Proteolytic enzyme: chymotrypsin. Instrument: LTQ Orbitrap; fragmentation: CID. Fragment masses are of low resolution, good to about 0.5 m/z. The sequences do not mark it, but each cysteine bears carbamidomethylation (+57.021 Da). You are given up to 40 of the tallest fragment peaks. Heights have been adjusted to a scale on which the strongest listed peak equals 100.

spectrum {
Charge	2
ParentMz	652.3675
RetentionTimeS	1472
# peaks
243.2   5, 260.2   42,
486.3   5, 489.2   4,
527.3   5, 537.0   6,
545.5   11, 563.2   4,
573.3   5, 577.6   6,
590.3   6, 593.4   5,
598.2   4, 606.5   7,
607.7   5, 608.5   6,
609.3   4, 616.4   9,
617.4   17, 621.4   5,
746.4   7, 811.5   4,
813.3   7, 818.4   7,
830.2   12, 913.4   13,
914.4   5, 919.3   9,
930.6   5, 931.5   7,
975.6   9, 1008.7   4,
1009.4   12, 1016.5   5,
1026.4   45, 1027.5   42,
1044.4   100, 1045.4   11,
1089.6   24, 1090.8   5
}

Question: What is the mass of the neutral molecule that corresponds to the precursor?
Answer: 1302.720 Da, i.e. (m/z − 1.00728) × 2.

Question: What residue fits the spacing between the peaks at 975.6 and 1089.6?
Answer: A gap of 114.0 fits asparagine (N), residue mass 114.0.

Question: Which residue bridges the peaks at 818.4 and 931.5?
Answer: The observed gap, 113.1, agrees with the residue mass of leucine or isoleucine (L/I), 113.1.

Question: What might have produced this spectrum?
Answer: TLNNDIM(+15.99)LIKL
Est. probability: 0.99
Lower-ranked matches: n/a

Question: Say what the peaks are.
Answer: [(260.2, "y2"), (486.3, "y4"), (746.4, "y6"), (975.6, "y8"), (1089.6, "y9"), (545.5, "y9^2"), (818.4, "b7"), (931.5, "b8"), (1044.4, "b9"), (243.2, "y2-17"), (616.4, "y5-17"), (913.4, "b8-18"), (1016.5, "a9"), (1045.4, "b9+i")]

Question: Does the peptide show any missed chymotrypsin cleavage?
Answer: 2 missed: after L2 and L8.